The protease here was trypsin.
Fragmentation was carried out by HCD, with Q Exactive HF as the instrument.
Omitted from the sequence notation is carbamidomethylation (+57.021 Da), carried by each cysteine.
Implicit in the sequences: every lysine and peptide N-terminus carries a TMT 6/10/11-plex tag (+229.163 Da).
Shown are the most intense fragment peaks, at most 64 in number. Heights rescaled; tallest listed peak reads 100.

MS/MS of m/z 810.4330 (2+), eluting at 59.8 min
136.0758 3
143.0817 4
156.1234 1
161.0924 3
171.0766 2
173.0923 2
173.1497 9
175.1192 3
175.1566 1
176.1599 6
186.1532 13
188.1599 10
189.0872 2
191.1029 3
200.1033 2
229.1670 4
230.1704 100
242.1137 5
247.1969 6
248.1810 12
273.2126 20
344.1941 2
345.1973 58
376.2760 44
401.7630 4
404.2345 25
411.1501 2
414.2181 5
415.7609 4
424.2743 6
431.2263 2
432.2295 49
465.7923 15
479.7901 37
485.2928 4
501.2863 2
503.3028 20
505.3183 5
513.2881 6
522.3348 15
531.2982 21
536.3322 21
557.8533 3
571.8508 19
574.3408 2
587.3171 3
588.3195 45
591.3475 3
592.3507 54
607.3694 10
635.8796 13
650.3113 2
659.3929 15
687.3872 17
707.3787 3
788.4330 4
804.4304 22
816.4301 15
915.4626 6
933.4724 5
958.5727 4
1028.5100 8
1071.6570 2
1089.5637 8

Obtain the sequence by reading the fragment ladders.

The neutral mass is 1618.851 Da for the 2+ precursor at m/z 810.4330.

Beginning at water plus a proton (19.018), read the y ions from the C-terminus:
y1 376.2760: +357.2582 = K(+229.16)
y2 505.3183: +129.0423 = E
y3 592.3507: +87.0324 = S
y4 707.3787: +115.0280 = D
y5 804.4304: +97.0517 = P
y6 933.4724: +129.0420 = E
y 1089.5637: +156.0913 = possibly R, or G + V
Gap between the last y ion and the whole peptide (MH+): 530.30 = a gap (residues unknown)

We read the b series from the N-terminus, starting from a proton (1.007):
b1 345.1973: +344.1900 = D with the terminal +229.16
b2 432.2295: +87.0322 = S
b3 531.2982: +99.0687 = V
b4 588.3195: +57.0213 = G
b5 687.3872: +99.0677 = V
b6 816.4301: +129.0429 = E
b8 1028.5100: +212.0799 = possibly D + P
Interval from the last b ion to the full peptide (MH+ less H2O): 573.34 = a gap (residues unknown)

The peptide that matches is DSVGVEPDSEK, with a calculated mass of 1618.846 Da.

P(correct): 99%
Peak labels: 230.1704 intact tag; 345.1973 b1+; 376.2760 y1+; 404.2345 a2+; 414.2181 b2-H2O+; 432.2295 b2+; 503.3028 a3+; 505.3183 y2+; 513.2881 b3-H2O+; 531.2982 b3+; 574.3408 y3-H2O+; 588.3195 b4+; 592.3507 y3+; 659.3929 a5+; 687.3872 b5+; 707.3787 y4+; 788.4330 a6+; 804.4304 y5+; 816.4301 b6+; 915.4626 y6-H2O+; 933.4724 y6+; 1028.5100 b8+; 1089.5637 y8+